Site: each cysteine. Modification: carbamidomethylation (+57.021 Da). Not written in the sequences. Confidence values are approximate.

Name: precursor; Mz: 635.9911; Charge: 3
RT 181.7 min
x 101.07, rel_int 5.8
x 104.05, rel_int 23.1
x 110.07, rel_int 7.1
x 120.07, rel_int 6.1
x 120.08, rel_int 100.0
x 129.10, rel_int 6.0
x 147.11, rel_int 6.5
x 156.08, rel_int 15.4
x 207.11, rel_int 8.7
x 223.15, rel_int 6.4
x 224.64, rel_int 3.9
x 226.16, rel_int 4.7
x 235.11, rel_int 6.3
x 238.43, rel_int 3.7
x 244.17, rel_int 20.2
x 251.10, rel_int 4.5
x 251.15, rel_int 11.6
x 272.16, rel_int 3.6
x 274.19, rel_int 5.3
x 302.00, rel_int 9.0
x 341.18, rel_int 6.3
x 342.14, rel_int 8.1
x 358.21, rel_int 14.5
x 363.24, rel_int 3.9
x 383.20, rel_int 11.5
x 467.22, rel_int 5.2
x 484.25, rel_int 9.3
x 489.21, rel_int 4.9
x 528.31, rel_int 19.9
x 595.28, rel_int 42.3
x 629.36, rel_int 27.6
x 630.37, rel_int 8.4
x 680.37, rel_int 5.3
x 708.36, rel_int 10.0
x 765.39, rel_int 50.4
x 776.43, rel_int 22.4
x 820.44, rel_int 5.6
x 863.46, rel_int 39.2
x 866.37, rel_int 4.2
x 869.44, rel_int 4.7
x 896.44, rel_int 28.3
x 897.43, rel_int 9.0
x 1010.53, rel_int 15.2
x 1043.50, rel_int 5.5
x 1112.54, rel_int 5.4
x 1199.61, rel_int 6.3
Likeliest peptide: HITDQIGMFSFTGLNPK
Est. probability: 99%
Calculated monoisotopic mass: 1904.9455 Da; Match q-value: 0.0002; Source protein: Aspartate aminotransferase, cytoplasmic (GOT1, P17174); Protein positions: 353-369; Neutral mass: 1904.951 Da; Order taken from the database: H1-I2, T3-D4, G13-L14
Identified fragments: 147.11 y1; 244.17 y2; 358.21 y3; 528.31 y5; 629.36 y6; 776.43 y7; 863.46 y8; 1010.53 y9; 251.15 b2; 467.22 b4; 595.28 b5; 708.36 b6; 765.39 b7; 383.20 b7++; 896.44 b8; 1043.50 b9; 129.10 y1-H2O; 226.16 y2-H2O; 341.18 y3-NH3; 223.15 a2; 680.37 a6; 207.11 internal-FS-CO; 235.11 internal-FS; 101.07 imm Q; 104.05 imm M; 110.07 imm H; 120.08 imm F

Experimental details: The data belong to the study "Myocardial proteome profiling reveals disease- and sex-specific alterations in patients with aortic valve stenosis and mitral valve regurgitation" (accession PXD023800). The biological material was derived from Homo sapiens. Sample details: run type: pooled QC; method: Q Exactive HF-X, label-free data-dependent acquisition, unfractionated. Digestion of the proteins employed trypsin. The fragments were produced by HCD.